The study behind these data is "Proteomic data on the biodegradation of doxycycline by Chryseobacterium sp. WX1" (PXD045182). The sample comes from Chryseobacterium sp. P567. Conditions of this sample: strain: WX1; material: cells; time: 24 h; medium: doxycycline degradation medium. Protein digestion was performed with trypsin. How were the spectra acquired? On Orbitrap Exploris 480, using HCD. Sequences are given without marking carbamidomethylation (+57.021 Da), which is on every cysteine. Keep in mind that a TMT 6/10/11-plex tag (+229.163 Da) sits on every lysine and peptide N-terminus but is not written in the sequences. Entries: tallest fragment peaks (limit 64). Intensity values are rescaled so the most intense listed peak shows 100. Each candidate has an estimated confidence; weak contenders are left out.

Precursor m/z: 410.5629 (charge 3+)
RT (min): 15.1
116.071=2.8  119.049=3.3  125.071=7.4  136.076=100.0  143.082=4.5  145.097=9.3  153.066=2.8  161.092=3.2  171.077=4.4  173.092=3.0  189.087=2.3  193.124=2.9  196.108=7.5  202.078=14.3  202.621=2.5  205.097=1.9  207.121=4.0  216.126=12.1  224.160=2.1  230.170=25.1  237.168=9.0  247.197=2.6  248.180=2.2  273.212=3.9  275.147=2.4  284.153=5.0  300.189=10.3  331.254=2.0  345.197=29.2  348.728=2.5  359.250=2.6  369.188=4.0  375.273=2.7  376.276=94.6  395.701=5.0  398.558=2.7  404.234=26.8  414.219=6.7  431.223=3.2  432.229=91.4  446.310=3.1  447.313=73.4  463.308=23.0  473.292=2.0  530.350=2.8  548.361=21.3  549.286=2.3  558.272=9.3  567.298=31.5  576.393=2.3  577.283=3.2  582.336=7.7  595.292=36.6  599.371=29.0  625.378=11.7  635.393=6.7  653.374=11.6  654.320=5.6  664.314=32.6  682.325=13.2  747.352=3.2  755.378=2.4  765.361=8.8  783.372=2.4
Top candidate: DSYSTAK, 0.99
Mods: only the fixed ones
Theoretical neutral mass: 1228.6705 Da
Mass error: -3.0 ppm
Explained intensity: 73%
Stretches of unproven order: none
What each peak is:
376.276 → y1 +K
447.313 → y2 +A
224.160 → y2(2+)
548.361 → y3 +T
635.393 → y4 +S
345.197 → b1 +D
432.229 → b2 +S
595.292 → b3 +Y
682.325 → b4 +S
783.372 → b5 +T
359.250 → y1-NH3
530.350 → y3-H2O
414.219 → b2-H2O
577.283 → b3-H2O
664.314 → b4-H2O
765.361 → b5-H2O
404.234 → a2
567.298 → a3
755.378 → a5
145.097 → int. TA-CO
161.092 → int. ST-CO
171.077 → int. ST-H2O
173.092 → int. TA
189.087 → int. ST
136.076 → Y immonium
230.170 → cleaved tag